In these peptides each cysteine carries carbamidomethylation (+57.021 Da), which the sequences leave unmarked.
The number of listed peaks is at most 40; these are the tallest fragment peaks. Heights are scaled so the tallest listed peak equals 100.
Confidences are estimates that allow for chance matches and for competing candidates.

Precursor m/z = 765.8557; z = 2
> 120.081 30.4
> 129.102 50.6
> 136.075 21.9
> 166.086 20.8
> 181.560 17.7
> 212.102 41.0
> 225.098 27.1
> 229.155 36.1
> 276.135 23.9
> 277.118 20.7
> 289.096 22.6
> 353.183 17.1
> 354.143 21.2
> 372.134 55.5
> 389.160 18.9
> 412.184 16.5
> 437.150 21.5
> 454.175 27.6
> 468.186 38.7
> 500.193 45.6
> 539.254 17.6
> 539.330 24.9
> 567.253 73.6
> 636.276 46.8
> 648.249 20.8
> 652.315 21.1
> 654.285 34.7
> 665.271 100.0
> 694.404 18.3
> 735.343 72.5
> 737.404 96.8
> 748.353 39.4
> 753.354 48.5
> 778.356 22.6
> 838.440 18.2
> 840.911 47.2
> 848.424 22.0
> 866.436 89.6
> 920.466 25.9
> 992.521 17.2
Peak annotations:
120.081: imm F
166.086: y1
212.102: int. PN
225.098: b2
276.135: y2-18
277.118: y2-17
289.096: int. CQ
354.143: b3
372.134: int. PNC
437.150: y3-17
454.175: y3
468.186: b4
500.193: int. PNCQ
539.254: a5
567.253: b5
636.276: b6-18
648.249: y5-17
654.285: b6
665.271: y5
735.343: b7-18
753.354: b7
778.356: y6
838.440: a8
848.424: b8-18
866.436: b8
Interpretation: SHENVSVIPNCQF - secure, 99%
PTMs: only the fixed ones
Formula: C65H99N19O22S
Theoretical neutral mass: 1529.6933 Da
Precursor error: +2.3 ppm
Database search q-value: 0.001
Protein match: Actin-related protein 6 (ACTR6, Q9GZN1)
Position in protein: 18-30
Taxon: Homo sapiens
Observed mass: 1529.697 Da
Order not fixed by the main ion series: S1-H2, P9-N10, C11-Q12

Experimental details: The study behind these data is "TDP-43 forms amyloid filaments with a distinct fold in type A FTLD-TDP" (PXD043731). The sample comes from Homo sapiens. Cleaved with chymotrypsin. Fragmentation by HCD; spectra measured on Orbitrap Eclipse.